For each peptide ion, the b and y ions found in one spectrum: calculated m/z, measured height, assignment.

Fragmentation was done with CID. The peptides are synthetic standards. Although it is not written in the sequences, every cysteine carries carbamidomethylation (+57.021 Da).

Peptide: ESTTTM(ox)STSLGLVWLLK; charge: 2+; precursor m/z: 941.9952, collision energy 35
373.281	17	y3
419.177	2	b4
520.225	12	b5
559.360	83	y4
658.429	48	y5
667.260	5	b6
682.386	9	y12++
732.910	21	y13++
754.292	3	b7
771.513	17	y6
783.434	10	y14++
828.534	100	y7
833.958	16	y15++
855.340	5	b8
877.474	5	y16++
1028.650	50	y9
1055.456	9	b10
1112.478	5	b11
1129.698	28	y10
1216.730	52	y11
1225.562	16	b12
1324.630	19	b13
1363.765	34	y12
1464.813	14	y13
1510.709	5	b14
1565.861	3	y14
1623.793	5	b15
1736.878	7	b16

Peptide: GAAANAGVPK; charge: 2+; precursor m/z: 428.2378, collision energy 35
129.066	10	b2
147.113	5	y1
200.103	13	b3
244.166	100	y2
271.140	15	b4
293.171	2	y6++
343.234	9	y3
364.208	60	y8++
385.183	13	b5
399.727	9	y9++
400.255	24	y4
456.220	5	b6
471.293	29	y5
513.242	7	b7
585.336	50	y6
612.310	59	b8
656.373	23	y7
709.363	4	b9
727.410	21	y8

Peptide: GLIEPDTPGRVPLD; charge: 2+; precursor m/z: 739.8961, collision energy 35
247.129	1	y2
284.197	8	b3
344.182	24	y3
413.239	18	b4
443.250	6	y4
485.254	2	y9++
510.292	3	b5
518.775	2	b10++
533.780	28	y10++
568.309	4	b11++
598.301	16	y11++
599.351	2	y5
616.835	10	b12++
625.319	6	b6
654.843	14	y12++
656.373	6	y6
673.377	62	b13++
711.385	29	y13++
726.367	18	b7
753.425	34	y7
823.420	2	b8
854.473	11	y8
880.441	2	b9
969.500	4	y9
1036.542	10	b10
1066.553	100	y10
1135.611	52	b11
1195.595	8	y11